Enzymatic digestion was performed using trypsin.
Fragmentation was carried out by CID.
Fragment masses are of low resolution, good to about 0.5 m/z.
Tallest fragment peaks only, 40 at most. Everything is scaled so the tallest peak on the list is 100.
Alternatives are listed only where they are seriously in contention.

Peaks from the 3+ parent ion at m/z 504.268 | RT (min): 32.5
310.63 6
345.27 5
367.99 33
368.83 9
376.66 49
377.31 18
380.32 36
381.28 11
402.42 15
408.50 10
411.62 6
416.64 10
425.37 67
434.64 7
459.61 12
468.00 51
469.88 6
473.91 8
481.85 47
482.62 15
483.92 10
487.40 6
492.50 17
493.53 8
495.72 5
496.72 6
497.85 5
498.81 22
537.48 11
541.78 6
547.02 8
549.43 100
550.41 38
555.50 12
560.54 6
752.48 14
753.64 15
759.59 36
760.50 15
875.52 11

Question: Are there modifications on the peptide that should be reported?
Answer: No, none.

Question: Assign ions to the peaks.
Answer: [(402.42, "y3 +LNR"), (549.43, "y4 +F"), (759.59, "y6 +PI"), (537.48, "b4"), (752.48, "b6 +TN"), (376.66, "b6^2"), (425.37, "b7^2 +P"), (481.85, "b8^2 +I"), (555.50, "b9^2 +F"), (367.99, "b6-18^2"), (380.32, "a3 or y6^2"), (550.41, "y4 isotope"), (760.50, "y6 isotope")]

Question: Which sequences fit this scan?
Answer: NRHETNPIFLNR (secure)